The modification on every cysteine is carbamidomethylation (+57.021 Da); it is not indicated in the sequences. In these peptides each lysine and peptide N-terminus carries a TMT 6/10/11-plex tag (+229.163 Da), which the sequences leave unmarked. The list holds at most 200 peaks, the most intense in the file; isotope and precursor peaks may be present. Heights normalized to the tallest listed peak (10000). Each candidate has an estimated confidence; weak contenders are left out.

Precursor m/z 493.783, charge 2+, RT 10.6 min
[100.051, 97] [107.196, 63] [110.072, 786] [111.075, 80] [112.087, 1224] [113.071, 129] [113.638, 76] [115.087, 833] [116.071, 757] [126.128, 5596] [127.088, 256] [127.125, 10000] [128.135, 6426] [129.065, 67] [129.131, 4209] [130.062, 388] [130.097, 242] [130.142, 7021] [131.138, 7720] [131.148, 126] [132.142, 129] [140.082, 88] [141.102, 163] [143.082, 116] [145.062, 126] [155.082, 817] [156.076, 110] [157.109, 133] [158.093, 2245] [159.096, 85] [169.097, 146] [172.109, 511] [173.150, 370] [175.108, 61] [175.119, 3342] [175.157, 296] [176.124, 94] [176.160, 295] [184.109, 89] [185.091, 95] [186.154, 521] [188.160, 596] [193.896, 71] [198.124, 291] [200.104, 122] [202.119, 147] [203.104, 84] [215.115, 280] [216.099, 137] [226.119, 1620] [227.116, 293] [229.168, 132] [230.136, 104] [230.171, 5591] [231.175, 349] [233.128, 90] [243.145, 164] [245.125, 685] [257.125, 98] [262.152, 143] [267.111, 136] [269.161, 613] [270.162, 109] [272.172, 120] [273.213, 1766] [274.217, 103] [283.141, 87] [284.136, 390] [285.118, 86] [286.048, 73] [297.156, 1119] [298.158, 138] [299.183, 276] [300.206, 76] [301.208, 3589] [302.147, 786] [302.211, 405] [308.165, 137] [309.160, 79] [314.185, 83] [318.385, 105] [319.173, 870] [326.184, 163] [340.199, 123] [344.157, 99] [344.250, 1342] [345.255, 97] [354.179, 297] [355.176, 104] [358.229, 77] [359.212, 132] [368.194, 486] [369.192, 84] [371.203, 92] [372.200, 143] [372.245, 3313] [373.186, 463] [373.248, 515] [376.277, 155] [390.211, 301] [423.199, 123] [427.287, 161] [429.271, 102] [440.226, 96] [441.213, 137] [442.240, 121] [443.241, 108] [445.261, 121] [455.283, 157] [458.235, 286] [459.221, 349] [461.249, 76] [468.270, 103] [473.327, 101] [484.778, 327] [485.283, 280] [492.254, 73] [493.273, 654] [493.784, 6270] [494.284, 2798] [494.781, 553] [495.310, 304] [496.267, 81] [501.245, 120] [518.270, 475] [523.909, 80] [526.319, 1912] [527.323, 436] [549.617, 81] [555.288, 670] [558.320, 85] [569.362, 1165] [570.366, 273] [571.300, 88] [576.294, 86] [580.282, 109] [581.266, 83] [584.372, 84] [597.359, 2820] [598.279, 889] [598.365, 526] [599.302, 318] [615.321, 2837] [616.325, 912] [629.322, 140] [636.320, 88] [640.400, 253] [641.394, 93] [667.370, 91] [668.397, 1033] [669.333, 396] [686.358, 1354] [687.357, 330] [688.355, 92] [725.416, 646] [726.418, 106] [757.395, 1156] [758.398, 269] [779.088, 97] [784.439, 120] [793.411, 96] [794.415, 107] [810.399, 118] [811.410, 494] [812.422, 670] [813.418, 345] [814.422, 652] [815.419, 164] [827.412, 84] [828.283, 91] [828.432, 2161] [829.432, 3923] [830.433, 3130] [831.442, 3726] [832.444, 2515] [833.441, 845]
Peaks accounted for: reporter ion = 127.125 | reporter ion = 131.138 | reporter ion = 130.142 | reporter ion = 128.135 | parent^2+ = 493.784 | reporter ion = 126.128 | cleaved tag = 230.171 | reporter ion = 129.131 | b1 = 301.208 | y1 = 175.119 | b2 = 372.245 | y7 = 615.321 | b5 = 597.359 | parent^2+ isotope = 494.284 | y1-17 = 158.093 | b4 = 526.319 | a1 = 273.213 | internal APG = 226.119 | y8 = 686.358 | a2 = 344.250 | Imm-R-17 = 112.087 | a5 = 569.362 | internal APGA = 297.156 | b6 = 668.397 | y7 isotope = 616.325 | y3 = 319.173 | internal AA-28 = 115.087 | internal PG = 155.082 | y3-17 = 302.147 | y2-17 = 245.125 | b7 = 725.416 | parent^2+ 2nd isotope = 494.781 | b5 isotope = 598.365 | b2 isotope = 373.248 | y6 = 518.270 | y4-17 = 373.186 | b4 isotope = 527.323 | b1 isotope = 302.211 | y8-17 = 669.333 | cleaved tag isotope = 231.175 | y8 isotope = 687.357 | parent-18^2+ = 484.778 | y4 = 390.211 | internal PGAAG = 354.179 | parent-18^2+ isotope = 485.283 | a5 isotope = 570.366 | internal PG-28 = 127.088 | a6 = 640.400 | internal AP-28 = 141.102 | internal AP = 169.097 | y4-18 = 372.200 | y2 = 262.152 | internal APGA isotope = 298.158 | internal AGS = 216.099 | internal PGAAGS = 441.213 | y7^2+ = 308.165 | y1-18 = 157.109 | reporter ion isotope = 132.142 | internal GS = 145.062 | reporter ion = 131.148 | internal GAA = 200.104 | y6-17 = 501.245 | internal AA = 143.082 | b7 isotope = 726.418 | a1 isotope = 274.217 | internal GAAG = 257.125 | a2 isotope = 345.255 | y1 isotope = 176.124 | y8 2nd isotope = 688.355 | y1-17 isotope = 159.096 | y5 = 461.249 | internal GA = 129.065
Top hit: AAPGAAGSR (99%)
Mods: only the fixed ones
Chemical formula: C38[13C]4H72N13[15N]O13
Theoretical neutral mass: 985.5508 Da
Intensity explained: 73%
Backbone bonds with an ion: 8 of 8
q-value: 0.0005
Taxon: Homo sapiens
Precursor neutral mass: 985.551 Da

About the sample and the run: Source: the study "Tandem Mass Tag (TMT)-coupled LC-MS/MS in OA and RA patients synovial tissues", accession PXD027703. Organism(s): Homo sapiens. Conditions of this sample: run type: fraction series; material: synovial tissue; mixed groups: rheumatoid arthritis pools and osteoarthritis pools; extract: high pH reversed-phase peptide fraction. Digested with trypsin. Acquired on Q Exactive with HCD.